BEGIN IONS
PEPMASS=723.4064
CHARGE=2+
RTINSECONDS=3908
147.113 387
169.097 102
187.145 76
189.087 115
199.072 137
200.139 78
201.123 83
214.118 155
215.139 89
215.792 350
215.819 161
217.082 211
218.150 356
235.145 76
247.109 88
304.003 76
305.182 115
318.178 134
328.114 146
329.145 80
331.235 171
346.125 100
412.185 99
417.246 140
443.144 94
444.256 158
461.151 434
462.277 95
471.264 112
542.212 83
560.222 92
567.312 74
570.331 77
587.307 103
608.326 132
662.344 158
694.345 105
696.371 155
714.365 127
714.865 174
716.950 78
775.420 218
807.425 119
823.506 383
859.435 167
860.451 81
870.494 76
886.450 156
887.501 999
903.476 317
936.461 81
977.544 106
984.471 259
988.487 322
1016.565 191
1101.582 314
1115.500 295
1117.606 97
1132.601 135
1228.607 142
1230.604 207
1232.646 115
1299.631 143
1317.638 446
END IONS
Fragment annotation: y(1) at 147.11, y(6) at 694.35, y(7) at 807.43, y(9) at 977.54, y(8)-NH3 at 903.48, y(11)-H2O^2+ at 608.33
What it could be:
1. LVQQGLLTADM(ox)LK (0.65)
2. something else (0.35)
Another precursor seems to contribute: KSEIEYYAMLAK [z=2] - y(2) at 218.15, y(3) at 331.24, y(4) at 462.28, b(5) at 587.31, y(6) at 696.37, y(7) at 859.44, b(8) at 984.47, y(8) at 988.49, y(10) at 1230.60, b(11) at 1299.63, y(11) at 1317.64

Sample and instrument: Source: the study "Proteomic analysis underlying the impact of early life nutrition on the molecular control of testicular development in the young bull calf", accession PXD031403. The sample originates from Bos taurus. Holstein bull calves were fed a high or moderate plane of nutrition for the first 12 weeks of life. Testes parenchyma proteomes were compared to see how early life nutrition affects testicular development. The sample: material: testes parenchyma. Digestion protease: trypsin. Tandem mass spectra were obtained on Q Exactive by means of HCD fragmentation.